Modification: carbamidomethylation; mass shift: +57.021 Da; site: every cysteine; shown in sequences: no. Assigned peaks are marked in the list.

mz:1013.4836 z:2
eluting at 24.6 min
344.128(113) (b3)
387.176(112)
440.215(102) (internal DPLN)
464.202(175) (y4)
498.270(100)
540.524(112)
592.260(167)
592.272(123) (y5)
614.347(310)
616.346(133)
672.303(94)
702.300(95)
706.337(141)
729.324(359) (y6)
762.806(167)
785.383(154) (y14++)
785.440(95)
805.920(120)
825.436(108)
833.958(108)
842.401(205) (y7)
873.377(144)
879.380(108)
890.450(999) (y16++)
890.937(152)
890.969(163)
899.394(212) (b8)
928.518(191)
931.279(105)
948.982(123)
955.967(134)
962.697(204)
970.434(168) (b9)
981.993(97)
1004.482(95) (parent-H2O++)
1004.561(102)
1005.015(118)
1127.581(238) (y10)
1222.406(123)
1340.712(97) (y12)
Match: MDPLNDNVATLLHQSSDR (99%)
PTMs: none | Molecular formula: C83H136N26O31S | Theoretical neutral mass: 2024.9586 Da | Precursor error: -2.9 ppm | Intensity explained: 46% | Cleavages seen: 10 of 17 | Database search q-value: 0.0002 | Protein match: Myosin-10 (MYH10, P35580) | Position in protein: 596-613

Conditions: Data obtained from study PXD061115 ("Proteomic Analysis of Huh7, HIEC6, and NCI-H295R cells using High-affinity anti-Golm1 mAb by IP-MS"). This sample is of Homo sapiens origin. The sample: strain: NCI-H295R; treatment: control IgG pull-down; extract: immunoprecipitation. The sample was digested using trypsin. The experiment used Bruker Daltonics timsTOF series as its mass spectrometer.